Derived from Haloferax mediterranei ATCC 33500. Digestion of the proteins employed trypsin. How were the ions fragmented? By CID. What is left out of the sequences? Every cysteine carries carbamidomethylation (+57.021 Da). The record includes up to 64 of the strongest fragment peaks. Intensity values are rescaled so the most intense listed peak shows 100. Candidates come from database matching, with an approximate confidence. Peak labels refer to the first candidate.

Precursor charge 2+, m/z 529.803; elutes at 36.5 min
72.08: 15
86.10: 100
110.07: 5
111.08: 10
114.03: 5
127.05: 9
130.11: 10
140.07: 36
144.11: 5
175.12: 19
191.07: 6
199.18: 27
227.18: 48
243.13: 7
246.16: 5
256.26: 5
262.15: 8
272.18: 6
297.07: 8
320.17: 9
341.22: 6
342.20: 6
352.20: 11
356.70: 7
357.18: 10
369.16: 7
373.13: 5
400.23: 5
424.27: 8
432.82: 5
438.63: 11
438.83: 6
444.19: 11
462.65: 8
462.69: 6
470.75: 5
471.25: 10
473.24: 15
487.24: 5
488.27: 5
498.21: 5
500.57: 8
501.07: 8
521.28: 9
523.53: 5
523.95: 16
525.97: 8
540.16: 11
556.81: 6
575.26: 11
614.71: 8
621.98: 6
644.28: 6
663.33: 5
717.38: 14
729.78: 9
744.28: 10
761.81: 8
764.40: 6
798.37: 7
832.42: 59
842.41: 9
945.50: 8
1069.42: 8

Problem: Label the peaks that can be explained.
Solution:
175.12  y1 +R
262.15  y2 +S
717.38  y6
832.42  y7 +D
945.50  y8 +L
227.18  b2 +IL
342.20  b3 +D
471.25  b4 +E
199.18  a2
521.28  precursor-NH3++
357.18  EQV internal
373.13  DEQ internal
72.08  imm V
86.10  imm L/I

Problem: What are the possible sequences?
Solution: ILDEQVVSR
P(correct): 90%

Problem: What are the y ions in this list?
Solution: y1, y2, y6, y7 and y8.